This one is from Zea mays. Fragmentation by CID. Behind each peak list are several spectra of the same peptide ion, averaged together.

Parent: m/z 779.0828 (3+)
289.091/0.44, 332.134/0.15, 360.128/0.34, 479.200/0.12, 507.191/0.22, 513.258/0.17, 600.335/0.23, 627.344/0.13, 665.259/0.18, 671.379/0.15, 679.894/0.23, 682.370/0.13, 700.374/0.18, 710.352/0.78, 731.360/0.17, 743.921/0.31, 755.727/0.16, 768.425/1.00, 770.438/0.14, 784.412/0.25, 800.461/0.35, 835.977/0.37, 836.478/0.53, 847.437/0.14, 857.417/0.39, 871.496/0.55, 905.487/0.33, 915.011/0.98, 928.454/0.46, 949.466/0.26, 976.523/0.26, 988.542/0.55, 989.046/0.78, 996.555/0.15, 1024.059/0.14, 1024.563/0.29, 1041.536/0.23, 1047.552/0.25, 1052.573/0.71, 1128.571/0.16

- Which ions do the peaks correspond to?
  289.09 [b3], 332.13 [a4], 360.13 [b4], 479.20 [a5], 507.19 [b5], 600.34 [y5], 665.26 [b7], 671.38 [y6], 679.89 [y13 2+], 743.92 [y14 2+], 768.43 [y7], 784.41 [b16 2+], 800.46 [y15 2+], 835.98 [y16 2+], 836.48 [y16 2+ M+1], 871.50 [y17 2+], 905.49 [y8], 915.01 [y18 2+], 976.52 [y9], 988.54 [y19 2+], 989.05 [y19 2+ M+1], 1047.55 [y10], 1052.57 [y21 2+]

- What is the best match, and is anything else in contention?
  AC[Carbamidomethyl]GAFSAALQVVLAAHPAPLTNR 99%